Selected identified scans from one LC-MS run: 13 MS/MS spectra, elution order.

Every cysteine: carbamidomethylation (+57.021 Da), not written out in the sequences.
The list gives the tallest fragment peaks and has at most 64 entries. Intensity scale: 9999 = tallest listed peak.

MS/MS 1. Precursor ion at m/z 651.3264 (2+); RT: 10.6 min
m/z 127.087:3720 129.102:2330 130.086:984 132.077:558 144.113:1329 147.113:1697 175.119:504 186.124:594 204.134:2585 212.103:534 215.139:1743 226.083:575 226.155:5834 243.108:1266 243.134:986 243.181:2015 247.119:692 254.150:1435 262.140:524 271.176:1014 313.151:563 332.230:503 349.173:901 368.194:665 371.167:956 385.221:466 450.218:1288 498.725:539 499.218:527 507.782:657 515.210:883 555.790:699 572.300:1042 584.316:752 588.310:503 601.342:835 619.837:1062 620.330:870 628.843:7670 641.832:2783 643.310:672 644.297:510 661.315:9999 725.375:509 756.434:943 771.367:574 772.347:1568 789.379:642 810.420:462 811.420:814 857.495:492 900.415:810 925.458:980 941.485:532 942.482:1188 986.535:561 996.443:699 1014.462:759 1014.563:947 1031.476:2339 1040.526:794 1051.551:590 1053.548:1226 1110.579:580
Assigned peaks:
y1	147.113
y2	262.140
y3	349.173
y4	450.218
y6	661.315
y7	789.379
y9	1031.476
b2	271.176
b3	385.221
b9	1040.526
y1-H2O	129.102
y1-NH3	130.086
y6-H2O	643.310
y6-NH3	644.297
y7-H2O	771.367
y7-NH3	772.347
y8-NH3	900.415
y9-NH3	1014.462
b2-NH3	254.150
b3-NH3	368.194
a1	144.113
a2	243.181
int. PNT	313.151
int. NQQ	371.167
int. PNTSD	515.210
Top candidate: (+43.01)-KVNQQPNTSDK (near certain, 99%)
Modifications: carbamylation on the N-terminus | Species: Homo sapiens | Order taken from the database: K1-V2, P6-N7

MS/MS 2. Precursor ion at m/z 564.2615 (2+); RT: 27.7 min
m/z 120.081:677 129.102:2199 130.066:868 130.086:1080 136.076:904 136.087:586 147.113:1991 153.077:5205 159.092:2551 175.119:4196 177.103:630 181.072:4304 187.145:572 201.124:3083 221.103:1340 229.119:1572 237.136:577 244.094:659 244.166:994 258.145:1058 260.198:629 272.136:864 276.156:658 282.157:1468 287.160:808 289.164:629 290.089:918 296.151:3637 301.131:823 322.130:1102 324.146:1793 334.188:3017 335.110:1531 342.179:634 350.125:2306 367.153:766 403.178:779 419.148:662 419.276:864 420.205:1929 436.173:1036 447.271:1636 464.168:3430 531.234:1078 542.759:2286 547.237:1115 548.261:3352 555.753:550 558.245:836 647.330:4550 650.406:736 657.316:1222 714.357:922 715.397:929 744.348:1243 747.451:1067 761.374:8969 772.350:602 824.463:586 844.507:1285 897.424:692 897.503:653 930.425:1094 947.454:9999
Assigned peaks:
y1	175.119
y2	289.164
y3	420.205
y4	548.261
y5	647.330
y6	761.374
y7	947.454
b1	181.072
b2	367.153
y2-NH3	272.136
y3-NH3	403.178
y4-NH3	531.234
y6-NH3	744.348
y7-NH3	930.425
b3-NH3	464.168
a1	153.077
prec-NH3²⁺	555.753
int. WN	301.131
int. NVQ	342.179
imm. W	159.092
Top candidate: (+43.01)-HWNVQMNR (near certain, 99%)
Modifications: carbamylation on the N-terminus | Species: Homo sapiens | Order taken from the database: none

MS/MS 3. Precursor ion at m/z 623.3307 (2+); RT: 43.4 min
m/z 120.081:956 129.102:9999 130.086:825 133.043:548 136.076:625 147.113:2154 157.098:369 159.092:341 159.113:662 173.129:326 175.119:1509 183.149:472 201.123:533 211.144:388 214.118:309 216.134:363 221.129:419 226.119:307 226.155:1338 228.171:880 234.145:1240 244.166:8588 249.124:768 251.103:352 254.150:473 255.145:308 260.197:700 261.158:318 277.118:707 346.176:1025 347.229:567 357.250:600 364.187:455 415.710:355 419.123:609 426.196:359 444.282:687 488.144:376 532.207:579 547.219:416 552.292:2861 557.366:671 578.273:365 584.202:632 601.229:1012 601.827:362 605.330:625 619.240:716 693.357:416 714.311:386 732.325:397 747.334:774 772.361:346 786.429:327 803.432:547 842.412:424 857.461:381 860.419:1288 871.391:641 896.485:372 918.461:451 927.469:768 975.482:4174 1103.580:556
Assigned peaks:
y1	147.113
y2	244.166
y3	357.250
y4	444.282
y5	557.366
y7	803.432
y8	918.461
y9	975.482
y10	1103.580
y10²⁺	552.292
y1-H2O	129.102
y1-NH3	130.086
y2-H2O	226.155
b2-NH3	254.150
b4-NH3	426.196
b8-H2O	871.391
int. GDMD	419.123
Top candidate: (+43.01)-VKGDMDISLPK (near certain, 99%)
Modifications: carbamylation on the N-terminus | Species: Homo sapiens | Order taken from the database: M5-D6

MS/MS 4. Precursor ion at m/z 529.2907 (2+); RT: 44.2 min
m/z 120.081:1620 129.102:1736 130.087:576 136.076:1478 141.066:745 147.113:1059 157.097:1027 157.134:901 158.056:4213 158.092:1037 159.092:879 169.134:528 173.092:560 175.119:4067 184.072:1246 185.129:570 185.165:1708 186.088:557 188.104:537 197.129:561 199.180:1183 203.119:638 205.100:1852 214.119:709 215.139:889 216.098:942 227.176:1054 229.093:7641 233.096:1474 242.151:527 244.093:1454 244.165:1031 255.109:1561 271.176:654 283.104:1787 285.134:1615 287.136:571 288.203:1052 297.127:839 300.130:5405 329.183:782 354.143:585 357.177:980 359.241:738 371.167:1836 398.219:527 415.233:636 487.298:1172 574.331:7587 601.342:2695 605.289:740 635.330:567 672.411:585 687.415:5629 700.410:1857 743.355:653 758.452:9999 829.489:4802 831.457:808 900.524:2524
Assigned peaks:
y1	175.119
y2	288.203
y3	359.241
y4	487.298
y5	574.331
y6	687.415
y7	758.452
y8	829.489
y9	900.524
b1	158.056
b2	229.093
b3	300.130
b4	371.167
y1-NH3	158.092
y2-NH3	271.176
b3-NH3	283.104
b4-NH3	354.143
int. AL-CO	157.134
int. AL	185.129
int. SQ-CO	188.104
int. AAA	214.119
int. SQ	216.098
int. SQA	287.136
int. LSQ	329.183
Top candidate: (+43.01)-NAAALSQALR (near certain, 99%)
Modifications: carbamylation on the N-terminus | Species: Homo sapiens | Order taken from the database: none

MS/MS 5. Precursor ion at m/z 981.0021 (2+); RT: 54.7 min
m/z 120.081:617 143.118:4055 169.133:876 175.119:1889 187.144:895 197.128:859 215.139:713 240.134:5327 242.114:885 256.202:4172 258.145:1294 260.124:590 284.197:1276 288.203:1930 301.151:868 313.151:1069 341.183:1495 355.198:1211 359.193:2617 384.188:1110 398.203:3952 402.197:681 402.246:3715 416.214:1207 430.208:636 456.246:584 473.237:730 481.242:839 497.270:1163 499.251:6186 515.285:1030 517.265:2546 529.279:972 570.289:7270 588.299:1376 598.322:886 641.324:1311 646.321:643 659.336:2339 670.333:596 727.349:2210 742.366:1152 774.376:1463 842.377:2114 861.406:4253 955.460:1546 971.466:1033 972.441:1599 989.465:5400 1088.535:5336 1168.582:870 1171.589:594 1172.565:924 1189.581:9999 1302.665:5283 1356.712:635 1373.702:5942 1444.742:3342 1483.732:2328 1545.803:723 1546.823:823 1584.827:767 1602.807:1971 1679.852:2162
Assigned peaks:
y1	175.119
y2	288.203
y3	402.246
y5	646.321
y6	774.376
y7	861.406
y8	989.465
y9	1088.535
y10	1189.581
y11	1302.665
y12	1373.702
y15	1602.807
b2	258.145
b3	359.193
b4	416.214
b5	517.265
b6	588.299
b7	659.336
b14	1444.742
y8-NH3	972.441
y10-NH3	1172.565
b2-H2O	240.134
b3-H2O	341.183
b4-H2O	398.203
b5-H2O	499.251
b6-H2O	570.289
b7-H2O	641.324
int. LT-CO	187.144
int. LT-H2O	197.128
int. LT	215.139
int. TGT-H2O	242.114
int. TGT	260.124
int. GTAA	301.151
Top candidate: (+43.01)-TLTGTAALTVQSQEDNLR (near certain, 99%)
Modifications: carbamylation on the N-terminus | Species: Homo sapiens | Order taken from the database: T1-L2

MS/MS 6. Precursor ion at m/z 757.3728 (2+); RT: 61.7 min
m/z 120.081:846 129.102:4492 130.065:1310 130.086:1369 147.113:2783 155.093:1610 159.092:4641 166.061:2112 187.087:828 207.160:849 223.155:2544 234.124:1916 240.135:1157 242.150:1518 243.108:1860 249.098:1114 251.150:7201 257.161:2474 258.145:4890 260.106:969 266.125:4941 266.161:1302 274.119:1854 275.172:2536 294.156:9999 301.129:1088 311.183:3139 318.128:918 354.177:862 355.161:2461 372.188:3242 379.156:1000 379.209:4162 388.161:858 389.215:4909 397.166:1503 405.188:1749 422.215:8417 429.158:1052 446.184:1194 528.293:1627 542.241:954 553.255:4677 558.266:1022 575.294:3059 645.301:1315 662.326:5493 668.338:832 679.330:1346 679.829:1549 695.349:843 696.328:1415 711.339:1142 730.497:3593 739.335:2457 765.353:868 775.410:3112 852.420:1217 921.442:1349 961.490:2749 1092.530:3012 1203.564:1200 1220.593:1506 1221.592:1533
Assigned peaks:
y1	147.113
y2	275.172
y3	389.215
y4	575.294
y5	662.326
y6	775.410
y7	961.490
y8	1092.530
y9	1220.593
y10²⁺	679.330
b2	294.156
b3	422.215
b4	553.255
b5	739.335
b6	852.420
y1-NH3	130.086
y2-H2O	257.161
y2-NH3	258.145
y3-NH3	372.188
y4-NH3	558.266
y5-NH3	645.301
y9-NH3	1203.564
b3-NH3	405.188
b7-H2O	921.442
a1	129.102
a2	266.161
a5	711.339
int. NQ	243.108
int. QM	260.106
int. HQ	266.125
int. SW	274.119
int. WN	301.129
int. MW	318.128
int. SWN	388.161
int. HQM	397.166
int. QMW	446.184
imm. W	159.092
y10²⁺+i	679.829
y9+i	1221.592
Top candidate: (+43.01)-LHQMWLSWNQK (near certain, 99%)
Modifications: carbamylation on the N-terminus | Species: Homo sapiens | Order taken from the database: none

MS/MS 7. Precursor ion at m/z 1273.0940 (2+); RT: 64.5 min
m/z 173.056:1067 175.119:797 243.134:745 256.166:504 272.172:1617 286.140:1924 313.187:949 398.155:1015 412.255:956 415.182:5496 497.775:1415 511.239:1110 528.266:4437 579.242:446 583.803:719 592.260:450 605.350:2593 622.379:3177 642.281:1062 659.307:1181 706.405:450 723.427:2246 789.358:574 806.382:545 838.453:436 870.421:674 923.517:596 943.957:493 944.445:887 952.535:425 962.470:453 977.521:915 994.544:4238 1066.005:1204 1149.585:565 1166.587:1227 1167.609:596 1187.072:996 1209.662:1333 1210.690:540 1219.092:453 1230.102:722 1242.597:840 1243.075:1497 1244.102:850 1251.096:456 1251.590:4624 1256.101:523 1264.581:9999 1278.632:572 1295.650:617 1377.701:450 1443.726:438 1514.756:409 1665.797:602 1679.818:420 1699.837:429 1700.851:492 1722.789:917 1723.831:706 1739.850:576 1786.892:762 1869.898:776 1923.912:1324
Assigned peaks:
y1	175.119
y2	272.172
y5	622.379
y6	723.427
y8	923.517
y9	994.544
y11	1166.587
y11²⁺	583.803
y12	1295.650
y16²⁺	870.421
y17²⁺	943.957
y19²⁺	1066.005
y21²⁺	1187.072
b1	173.056
b2	286.140
b3	415.182
b4	528.266
b5	659.307
b6	806.382
y5-NH3	605.350
y6-NH3	706.405
y9-NH3	977.521
y16-NH3	1722.789
prec-NH3²⁺	1264.581
int. LE	243.134
Top candidate: (+43.01)-ELELMFGCQVEGDAAETPPRPR (near certain, 99%)
Modifications: carbamylation on the N-terminus | Species: Homo sapiens | Order taken from the database: G7-V10, G12-D13, A15-E16, P18-R20

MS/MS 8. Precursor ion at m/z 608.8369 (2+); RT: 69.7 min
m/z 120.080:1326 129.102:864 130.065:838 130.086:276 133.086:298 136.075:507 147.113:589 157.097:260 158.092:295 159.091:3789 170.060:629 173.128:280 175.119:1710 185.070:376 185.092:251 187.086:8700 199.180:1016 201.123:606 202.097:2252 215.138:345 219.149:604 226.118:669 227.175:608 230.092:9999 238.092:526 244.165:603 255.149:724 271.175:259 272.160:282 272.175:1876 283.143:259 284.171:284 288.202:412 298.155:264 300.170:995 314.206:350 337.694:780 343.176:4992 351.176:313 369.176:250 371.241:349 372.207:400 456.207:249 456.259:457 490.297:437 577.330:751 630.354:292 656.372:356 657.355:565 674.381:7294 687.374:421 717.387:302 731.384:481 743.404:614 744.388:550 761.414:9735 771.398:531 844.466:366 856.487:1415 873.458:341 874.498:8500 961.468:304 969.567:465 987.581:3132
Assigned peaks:
y1	175.119
y2	288.202
y4	490.297
y5	577.330
y6	674.381
y6²⁺	337.694
y7	761.414
y8	874.498
y9	987.581
b1	230.092
b2	343.176
b3	456.259
y1-NH3	158.092
y2-NH3	271.175
y3-H2O	371.241
y6-H2O	656.372
y6-NH3	657.355
y7-H2O	743.404
y7-NH3	744.388
y7-H2O²⁺	372.207
y8-H2O	856.487
y9-H2O	969.567
a1	202.097
int. SP-CO	157.097
int. LS-CO	173.128
int. SP	185.092
int. LL-CO	199.180
int. LS	201.123
int. TL	215.138
int. LL	227.175
int. LLS	314.206
imm. W	159.091
Top candidate: (+43.01)-WLLSPSTTLR (near certain, 99%)
Modifications: carbamylation on the N-terminus | Species: Homo sapiens | Order taken from the database: none

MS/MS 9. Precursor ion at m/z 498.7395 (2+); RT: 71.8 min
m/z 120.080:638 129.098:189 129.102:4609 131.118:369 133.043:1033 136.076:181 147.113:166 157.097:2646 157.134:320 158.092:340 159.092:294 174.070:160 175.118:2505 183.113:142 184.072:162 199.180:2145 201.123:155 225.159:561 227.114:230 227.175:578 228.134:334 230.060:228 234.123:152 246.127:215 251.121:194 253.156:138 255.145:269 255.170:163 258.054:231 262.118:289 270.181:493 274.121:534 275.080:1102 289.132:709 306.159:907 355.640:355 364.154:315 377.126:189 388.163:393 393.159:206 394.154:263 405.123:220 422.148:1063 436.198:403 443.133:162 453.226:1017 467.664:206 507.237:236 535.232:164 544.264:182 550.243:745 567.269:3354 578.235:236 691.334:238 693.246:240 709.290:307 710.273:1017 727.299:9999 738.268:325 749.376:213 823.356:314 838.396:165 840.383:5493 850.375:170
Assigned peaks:
y1	175.118
y2	306.159
y3	453.226
y4	567.269
y5	727.299
y5²⁺	364.154
y6	840.383
b1	157.097
b2	270.181
y1-NH3	158.092
y2-NH3	289.132
y3-NH3	436.198
y4-NH3	550.243
y5-NH3	710.273
y5-NH3²⁺	355.640
y6-NH3	823.356
a1	129.102
int. NF-CO	234.123
int. LC-CO	246.127
int. NF	262.118
int. LC	274.121
int. CN	275.080
int. LCN	388.163
int. NFM	393.159
int. CNF	422.148
int. LCNF	535.232
imm. F	120.080
imm. C(cam)	133.043
Top candidate: (+43.01)-LLCNFMR (near certain, 99%)
Modifications: carbamylation on the N-terminus | Species: Homo sapiens | Order taken from the database: none

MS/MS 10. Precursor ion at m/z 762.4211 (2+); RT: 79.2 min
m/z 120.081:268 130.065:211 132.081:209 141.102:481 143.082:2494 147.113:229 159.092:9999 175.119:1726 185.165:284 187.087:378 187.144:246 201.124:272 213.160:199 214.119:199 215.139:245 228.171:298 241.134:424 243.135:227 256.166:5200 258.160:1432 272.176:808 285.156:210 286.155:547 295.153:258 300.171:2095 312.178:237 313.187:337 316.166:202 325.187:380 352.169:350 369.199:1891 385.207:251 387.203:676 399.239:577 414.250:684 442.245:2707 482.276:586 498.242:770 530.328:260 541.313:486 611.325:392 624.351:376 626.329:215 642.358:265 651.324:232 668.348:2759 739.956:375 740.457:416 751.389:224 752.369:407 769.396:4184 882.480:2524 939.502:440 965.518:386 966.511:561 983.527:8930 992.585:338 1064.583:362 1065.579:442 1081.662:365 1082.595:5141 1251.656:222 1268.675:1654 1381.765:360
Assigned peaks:
y1	175.119
y2	312.178
y3	369.199
y4	498.242
y5	611.325
y6	668.348
y7	769.396
y8	882.480
y9	983.527
y10	1082.595
y11	1268.675
y12	1381.765
b1	143.082
b2	256.166
b3	442.245
b4	541.313
b5	642.358
y2-NH3	295.153
y3-NH3	352.169
y6-NH3	651.324
y7-H2O	751.389
y7-NH3	752.369
y9-H2O	965.518
y10-H2O	1064.583
y10-NH3	1065.579
y11-NH3	1251.656
y11-NH3²⁺	626.329
b5-H2O	624.351
a2	228.171
a3	414.250
int. TL-CO	187.144
int. VT	201.124
int. TL	215.139
int. IE	243.135
int. WV-CO	258.160
int. LW-CO	272.176
int. WV	286.155
int. LW	300.171
int. WVT	387.203
int. LWV	399.239
imm. W	159.092
Top candidate: (+43.01)-VLWVTLTGIEGHR (near certain, 99%)
Modifications: carbamylation on the N-terminus | Species: Homo sapiens | Order taken from the database: none

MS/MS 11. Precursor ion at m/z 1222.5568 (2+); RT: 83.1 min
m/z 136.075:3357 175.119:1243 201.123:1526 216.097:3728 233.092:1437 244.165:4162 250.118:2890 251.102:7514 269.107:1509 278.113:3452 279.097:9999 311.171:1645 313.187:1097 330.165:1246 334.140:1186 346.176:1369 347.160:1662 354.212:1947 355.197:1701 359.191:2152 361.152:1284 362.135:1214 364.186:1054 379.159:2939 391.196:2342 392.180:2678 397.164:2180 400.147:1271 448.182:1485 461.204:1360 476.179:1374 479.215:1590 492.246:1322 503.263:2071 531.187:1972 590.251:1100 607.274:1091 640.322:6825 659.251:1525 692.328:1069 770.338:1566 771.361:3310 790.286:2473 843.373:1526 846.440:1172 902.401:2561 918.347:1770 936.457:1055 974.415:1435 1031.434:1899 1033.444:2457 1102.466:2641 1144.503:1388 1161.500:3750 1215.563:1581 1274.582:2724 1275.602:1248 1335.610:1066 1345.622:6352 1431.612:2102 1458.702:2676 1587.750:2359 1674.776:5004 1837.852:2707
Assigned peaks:
y2	244.165
y4	503.263
y5	640.322
y6	771.361
y7	902.401
y8	1033.444
y9	1161.500
y10	1274.582
y11	1345.622
y12	1458.702
y13	1587.750
y14	1674.776
y15	1837.852
b2	279.097
b3	392.180
b4	479.215
b5	607.274
b6	770.338
y3-H2O	354.212
y3-NH3	355.197
b4-H2O	461.204
a2	251.102
a3	364.186
int. IS	201.123
int. SQ	216.097
int. MH	269.107
int. AIQ	313.187
int. SEI	330.165
int. SQY-H2O	361.152
int. SQY	379.159
int. HMQ	397.164
int. MMH	400.147
int. YISQ	492.246
int. MMMH	531.187
imm. Y	136.075
Top candidate: N(+0.98)YISQYSEIAIQMMMHMQPK (near certain, 98%)
Modifications: deamidation on N1 | Species: Homo sapiens | Order taken from the database: N1-Y2, M17-Q18, P19-K20

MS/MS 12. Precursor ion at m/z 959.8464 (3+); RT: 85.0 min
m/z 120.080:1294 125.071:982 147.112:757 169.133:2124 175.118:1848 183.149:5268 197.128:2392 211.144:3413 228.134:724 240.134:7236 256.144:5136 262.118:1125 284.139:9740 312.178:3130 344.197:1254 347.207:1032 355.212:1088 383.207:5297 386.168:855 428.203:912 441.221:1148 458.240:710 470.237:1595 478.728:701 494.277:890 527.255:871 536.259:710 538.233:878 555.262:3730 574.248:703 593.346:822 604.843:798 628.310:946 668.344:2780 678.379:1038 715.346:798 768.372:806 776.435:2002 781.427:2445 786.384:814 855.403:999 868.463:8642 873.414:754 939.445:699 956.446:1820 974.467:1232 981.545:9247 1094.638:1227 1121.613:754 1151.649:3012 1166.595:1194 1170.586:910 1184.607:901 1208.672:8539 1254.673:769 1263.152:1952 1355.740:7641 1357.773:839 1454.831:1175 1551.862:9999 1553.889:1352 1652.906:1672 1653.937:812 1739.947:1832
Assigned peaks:
y1	175.118
y2	312.178
y3	441.221
y4	555.262
y5	668.344
y6	781.427
y7	868.463
y8	981.545
y9	1094.638
y10	1151.649
y11	1208.672
y11²⁺	604.843
y12	1355.740
y12²⁺	678.379
y14	1551.862
y14²⁺	776.435
y15	1652.906
y16	1739.947
y24²⁺	1263.152
b2	240.134
y4-NH3	538.233
int. PV-CO	169.133
int. PI-CO	183.149
int. PV	197.128
int. PI	211.144
int. IN	228.134
int. PW-CO	256.144
int. FGG	262.118
int. PW	284.139
int. PVF	344.197
int. PWV	383.207
int. PVFGG	458.240
int. PWVS	470.237
int. PIPW	494.277
int. PIPWV	593.346
int. PWVSGT	628.310
imm. F	120.080
Top candidate: (+43.01)-VPIPWVSGTSASTPVFGGILSLINEHR (near certain, 99%)
Modifications: carbamylation on the N-terminus | Species: Homo sapiens | Order taken from the database: V1-P2, P4-A11, P14-V15

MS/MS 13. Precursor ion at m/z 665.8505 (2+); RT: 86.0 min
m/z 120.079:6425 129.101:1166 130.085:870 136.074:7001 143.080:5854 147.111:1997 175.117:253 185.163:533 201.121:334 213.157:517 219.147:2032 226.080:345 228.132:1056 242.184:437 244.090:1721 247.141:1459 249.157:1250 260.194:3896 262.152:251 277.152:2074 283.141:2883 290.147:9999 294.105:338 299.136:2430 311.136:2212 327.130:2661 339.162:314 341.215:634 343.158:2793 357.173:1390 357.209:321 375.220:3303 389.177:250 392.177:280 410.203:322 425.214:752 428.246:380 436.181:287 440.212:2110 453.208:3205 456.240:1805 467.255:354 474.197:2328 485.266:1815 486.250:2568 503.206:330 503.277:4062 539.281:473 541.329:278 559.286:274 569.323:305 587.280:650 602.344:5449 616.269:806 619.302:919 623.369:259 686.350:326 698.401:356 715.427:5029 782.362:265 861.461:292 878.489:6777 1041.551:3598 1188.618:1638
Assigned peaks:
y1	147.111
y2	260.194
y3	375.220
y4	503.277
y5	602.344
y6	715.427
y7	878.489
y8	1041.551
y9	1188.618
b1	143.080
b2	290.147
b3	453.208
b4	616.269
y1-H2O	129.101
y1-NH3	130.085
y2-H2O	242.184
y3-H2O	357.209
y4-H2O	485.266
y4-NH3	486.250
y6-NH3	698.401
y7-NH3	861.461
a2	262.152
a3	425.214
int. LV-CO	185.163
int. LV	213.157
int. VQ	228.132
int. QD	244.090
int. YL-CO	249.157
int. YL	277.152
int. FY-CO	283.141
int. YY-CO	299.136
int. FY	311.136
int. YY	327.130
int. LVQ	341.215
int. VQD	343.158
int. QDL	357.173
int. YYL	440.212
int. LVQD	456.240
int. FYY	474.197
int. YYLV	539.281
int. FYYL	587.280
imm. F	120.079
imm. Y	136.074
Top candidate: (+43.01)-VFYYLVQDLK (very likely, 90%)
Modifications: carbamylation on the N-terminus | Order taken from the database: none

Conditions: The sample analysed here came from Homo sapiens. Conditions of this sample: clinical group: histologically normal; time: adult; material: monocytes; extract: basic reversed-phase peptide fractionation; method: basic reversed-phase fractionation, LTQ Orbitrap Elite; fraction: 06. The proteins had been digested by trypsin. Frag. method: HCD.